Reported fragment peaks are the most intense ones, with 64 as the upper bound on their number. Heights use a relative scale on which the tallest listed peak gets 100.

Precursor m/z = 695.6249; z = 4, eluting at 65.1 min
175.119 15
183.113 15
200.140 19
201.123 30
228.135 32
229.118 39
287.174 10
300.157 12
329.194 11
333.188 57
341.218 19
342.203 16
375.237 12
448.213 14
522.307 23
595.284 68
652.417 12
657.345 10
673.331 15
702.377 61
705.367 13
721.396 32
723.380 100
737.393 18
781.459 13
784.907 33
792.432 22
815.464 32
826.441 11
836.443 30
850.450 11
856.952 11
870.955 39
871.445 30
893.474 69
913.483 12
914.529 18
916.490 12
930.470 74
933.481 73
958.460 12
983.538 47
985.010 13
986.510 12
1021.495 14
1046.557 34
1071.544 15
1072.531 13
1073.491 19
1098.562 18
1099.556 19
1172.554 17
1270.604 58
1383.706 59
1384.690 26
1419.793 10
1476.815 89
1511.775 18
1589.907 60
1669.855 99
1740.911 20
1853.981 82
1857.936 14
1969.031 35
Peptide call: RPVVSLESTIISHGLPYPQNIEMAK (probable, 90%)
PTMs: none
Calculated monoisotopic mass: 2778.4738 Da
Error: -1.2 ppm
Intensity explained: 19%
Peaks accounted for: {"y2-H2O": 200.140, "y2-NH3": 201.123, "b5-NH3": 522.307, "b6": 652.417, "y6": 705.367, "b7": 781.459, "b17-H2O 2+": 916.490, "y8": 930.470, "y10-H2O": 1172.554, "b13": 1419.793, "b14": 1476.815, "b15": 1589.907}

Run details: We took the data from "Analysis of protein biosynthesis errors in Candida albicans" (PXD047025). Taxonomy: Candida albicans. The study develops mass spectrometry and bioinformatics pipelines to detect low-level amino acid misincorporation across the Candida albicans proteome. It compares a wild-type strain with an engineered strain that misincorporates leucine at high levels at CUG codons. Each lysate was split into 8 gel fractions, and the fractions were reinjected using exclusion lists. Enzyme: trypsin. Acquired on Q Exactive.